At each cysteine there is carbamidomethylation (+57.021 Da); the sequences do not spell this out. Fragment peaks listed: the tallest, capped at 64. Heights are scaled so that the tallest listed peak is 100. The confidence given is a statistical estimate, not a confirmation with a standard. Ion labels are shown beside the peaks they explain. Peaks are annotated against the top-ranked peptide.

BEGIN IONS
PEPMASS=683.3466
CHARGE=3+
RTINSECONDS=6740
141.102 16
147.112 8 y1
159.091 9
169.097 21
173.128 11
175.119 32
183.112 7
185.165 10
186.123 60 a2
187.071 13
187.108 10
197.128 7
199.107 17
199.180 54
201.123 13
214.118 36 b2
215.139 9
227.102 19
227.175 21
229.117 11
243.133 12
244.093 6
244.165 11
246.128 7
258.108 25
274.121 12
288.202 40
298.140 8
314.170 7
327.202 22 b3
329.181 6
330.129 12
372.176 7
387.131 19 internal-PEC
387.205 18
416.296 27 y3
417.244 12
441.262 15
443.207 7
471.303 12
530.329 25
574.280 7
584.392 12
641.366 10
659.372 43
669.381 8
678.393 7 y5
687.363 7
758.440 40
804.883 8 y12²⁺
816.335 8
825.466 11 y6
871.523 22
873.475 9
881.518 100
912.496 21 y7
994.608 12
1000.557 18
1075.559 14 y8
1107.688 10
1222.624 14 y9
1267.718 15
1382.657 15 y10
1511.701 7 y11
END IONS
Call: NVLLPECFYSFFDLRK (prob. 99%)
Bond coverage: 12 of 15
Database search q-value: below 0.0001
From protein: Epithelial splicing regulatory protein 1 (ESRP1, Q6NXG1)
Protein's organism: Homo sapiens
Neutral mass: 2047.018 Da
Order not fixed by the main ion series: N1-V2, F12-D13, L14-R15

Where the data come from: Sampled organism(s): Homo sapiens. Cells lysed in urea/thiourea/CHAPS buffer, proteins stacked in acrylamide gel, in-gel trypsin digestion; label-free LC-MS on Ultimate 3000 RSLC with 2 h gradient and Q Exactive Plus, data-dependent top10; MaxQuant LFQ. The sample: strain: RT-112; material: cultured cells; genotype: HDAC5 overexpression (lentiviral); health: urothelial carcinoma; medium: DMEM GlutaMAX with 10% fetal calf serum. The sample was digested using trypsin. Precursors were fragmented using HCD.